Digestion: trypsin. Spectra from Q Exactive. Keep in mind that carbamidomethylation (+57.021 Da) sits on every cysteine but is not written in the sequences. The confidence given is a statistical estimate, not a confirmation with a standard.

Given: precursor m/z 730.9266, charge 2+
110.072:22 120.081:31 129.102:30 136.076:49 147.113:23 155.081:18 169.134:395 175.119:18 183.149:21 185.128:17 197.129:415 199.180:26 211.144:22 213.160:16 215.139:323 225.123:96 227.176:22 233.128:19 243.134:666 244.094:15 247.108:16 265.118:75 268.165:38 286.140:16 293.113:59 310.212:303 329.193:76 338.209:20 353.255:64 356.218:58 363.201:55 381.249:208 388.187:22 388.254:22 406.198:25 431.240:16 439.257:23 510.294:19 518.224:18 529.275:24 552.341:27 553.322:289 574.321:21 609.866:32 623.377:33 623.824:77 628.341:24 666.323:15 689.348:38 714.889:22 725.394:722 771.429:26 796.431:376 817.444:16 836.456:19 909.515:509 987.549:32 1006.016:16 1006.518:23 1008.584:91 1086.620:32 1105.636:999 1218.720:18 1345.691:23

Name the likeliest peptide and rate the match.
ELIPVLAPVAEGPR - 99%

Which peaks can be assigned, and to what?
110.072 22 ?
120.081 31 ?
129.102 30 ?
136.076 49 ?
147.113 23 ?
155.081 18 internal GP
169.134 395 internal PV-CO
175.119 18 y1
183.149 21 internal IP-CO
185.128 17 internal LA
197.129 415 internal PV
199.180 26 internal LI-CO
211.144 22 internal IP
213.160 16 internal VL
215.139 323 a2
225.123 96 b2-H2O
227.176 22 internal LI
233.128 19 ?
243.134 666 b2
244.094 15 ?
247.108 16 ?
265.118 75 ?
268.165 38 internal APV
286.140 16 ?
293.113 59 ?
310.212 303 internal IPV
329.193 76 y3
338.209 20 b3-H2O
353.255 64 ?
356.218 58 b3
363.201 55 y7++
381.249 208 internal PVLA
388.187 22 ?
388.254 22 ?
406.198 25 ?
431.240 16 ?
439.257 23 ?
510.294 19 ?
518.224 18 ?
529.275 24 y5
552.341 27 b5
553.322 289 y11++
574.321 21 ?
609.866 32 y12++
623.377 33 ?
623.824 77 ?
628.341 24 y6
666.323 15 ?
689.348 38 ?
714.889 22 ?
725.394 722 y7
771.429 26 ?
796.431 376 y8
817.444 16 ?
836.456 19 ?
909.515 509 y9
987.549 32 ?
1006.016 16 ?
1006.518 23 ?
1008.584 91 y10
1086.620 32 ?
1105.636 999 y11
1218.720 18 y12
1345.691 23 ?

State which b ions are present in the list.
b2, b3 and b5.